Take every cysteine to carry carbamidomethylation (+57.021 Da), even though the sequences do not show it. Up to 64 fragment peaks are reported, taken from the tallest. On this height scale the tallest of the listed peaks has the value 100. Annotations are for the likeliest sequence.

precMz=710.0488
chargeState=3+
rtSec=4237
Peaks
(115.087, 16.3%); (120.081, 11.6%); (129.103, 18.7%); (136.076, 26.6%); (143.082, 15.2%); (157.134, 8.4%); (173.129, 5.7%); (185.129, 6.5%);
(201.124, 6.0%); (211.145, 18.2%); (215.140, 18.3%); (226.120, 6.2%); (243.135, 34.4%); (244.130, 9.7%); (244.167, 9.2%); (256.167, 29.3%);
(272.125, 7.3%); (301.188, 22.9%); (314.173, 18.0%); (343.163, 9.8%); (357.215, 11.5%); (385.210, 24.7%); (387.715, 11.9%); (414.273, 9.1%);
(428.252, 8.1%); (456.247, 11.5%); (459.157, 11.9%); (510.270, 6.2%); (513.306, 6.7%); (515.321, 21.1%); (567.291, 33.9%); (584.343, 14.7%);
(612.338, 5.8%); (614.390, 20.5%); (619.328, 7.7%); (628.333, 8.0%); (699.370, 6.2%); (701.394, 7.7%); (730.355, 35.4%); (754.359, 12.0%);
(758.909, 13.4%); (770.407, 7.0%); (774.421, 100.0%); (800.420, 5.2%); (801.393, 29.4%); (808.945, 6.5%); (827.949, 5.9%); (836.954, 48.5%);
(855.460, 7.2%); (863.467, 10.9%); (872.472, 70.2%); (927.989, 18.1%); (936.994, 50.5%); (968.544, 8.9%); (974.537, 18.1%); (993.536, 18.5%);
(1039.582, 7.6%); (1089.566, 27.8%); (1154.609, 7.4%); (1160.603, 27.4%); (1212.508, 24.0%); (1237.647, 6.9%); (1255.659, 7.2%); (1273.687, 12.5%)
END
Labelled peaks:
115.087,a2
129.103,y1-H2O
143.082,b2
157.134,int(AL-CO)
173.129,int(TV-CO)
185.129,int(AL)
201.124,int(TV)
215.140,int(TL)
243.135,int(LE)
244.130,int(DK)
244.167,y2
256.167,b3
272.125,int(GVD)
301.188,y3
314.173,int(ALE)
343.163,int(AGVD)
357.215,a4
385.210,b4
387.715,y7^2
414.273,y4
428.252,a5
456.247,b5
515.321,y5
584.343,a7
612.338,b7
614.390,y6
619.328,b13-H2O^2
628.333,b13^2
701.394,y13^2
758.909,y14^2
774.421,y7
827.949,y16-H2O^2
836.954,y16^2
855.460,b9
863.467,y17-H2O^2
872.472,y17^2
927.989,y18-H2O^2
936.994,y18^2
968.544,b10
974.537,y9
993.536,y19^2
1039.582,b11
1089.566,y10
1154.609,b12
1160.603,y11
1237.647,b13-H2O
1255.659,b13
1273.687,y12
Peptide call: AALEAGVDKLADTVCVTLGPK
Match confidence: 0.99
Alternatives: nothing close
Monoisotopic mass: 2127.1246 Da
Precursor mass error: +0.0 ppm
Intensity explained: 78%
Backbone bonds with an ion: 17 of 20
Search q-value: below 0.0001
Neutral mass: 2127.125 Da
Another precursor seems to contribute: KYWFEPDMDIAYGTYAR, charge 3, m/z 709.33; its peaks: y4 510.270, y5 567.291, y6 730.355, b5 754.359, y7 801.393, b9 1212.508

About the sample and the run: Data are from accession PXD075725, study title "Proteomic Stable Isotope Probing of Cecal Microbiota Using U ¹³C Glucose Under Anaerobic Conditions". Conditions of this sample: organism: mouse cecal microbiota; treatment: 100% U-13C glucose labelling; medium: deoxygenated M9 medium with 0.3 g/L sodium thioglycolate; setting: anaerobic incubation. The sample was digested using trypsin. Acquired on Orbitrap Fusion Lumos with HCD.